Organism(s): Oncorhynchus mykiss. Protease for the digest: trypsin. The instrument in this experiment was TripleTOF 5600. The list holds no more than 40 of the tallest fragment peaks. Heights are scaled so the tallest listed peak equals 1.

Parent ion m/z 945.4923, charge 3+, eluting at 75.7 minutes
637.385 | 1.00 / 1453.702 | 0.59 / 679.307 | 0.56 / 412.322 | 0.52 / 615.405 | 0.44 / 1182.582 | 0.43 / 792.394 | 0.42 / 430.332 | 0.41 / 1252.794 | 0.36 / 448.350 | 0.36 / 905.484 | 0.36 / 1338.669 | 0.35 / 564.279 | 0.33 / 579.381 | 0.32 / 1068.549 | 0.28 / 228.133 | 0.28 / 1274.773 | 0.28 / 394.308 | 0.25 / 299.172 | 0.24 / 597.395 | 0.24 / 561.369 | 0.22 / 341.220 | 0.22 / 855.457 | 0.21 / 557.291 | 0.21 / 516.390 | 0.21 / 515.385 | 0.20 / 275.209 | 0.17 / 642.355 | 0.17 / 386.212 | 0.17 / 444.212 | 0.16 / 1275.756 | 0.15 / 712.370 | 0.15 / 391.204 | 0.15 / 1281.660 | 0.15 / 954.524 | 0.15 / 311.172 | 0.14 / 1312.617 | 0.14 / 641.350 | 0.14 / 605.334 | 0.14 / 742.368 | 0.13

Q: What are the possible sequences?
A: LGQSEVQLVQTVVDGVNYLIDC[+57.0215]EKK
How sure: secure, 99%

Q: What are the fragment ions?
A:
y2+: 275.209
b3+: 299.172
internal-VQL: 341.220
internal-QSEV: 444.212
y4+: 564.279
y5+: 679.307
b7+: 742.368
y6+: 792.394
b8+: 855.457
y7+: 905.484
b9+: 954.524
y8+: 1068.549
y9+: 1182.582
y10+: 1281.660
y11+: 1338.669
y12+: 1453.702

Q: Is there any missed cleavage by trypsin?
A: 1 (after K24).

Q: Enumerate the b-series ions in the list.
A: b3, b7, b8 and b9.

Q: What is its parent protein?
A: Creatine kinase U-type, mitochondrial (GSONMT00081662001, A0A060W008), residues 375 to 399; number of other genes with the same peptide: 1.

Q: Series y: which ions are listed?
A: y2, y4, y5, y6, y7, y8, y9, y10, y11 and y12.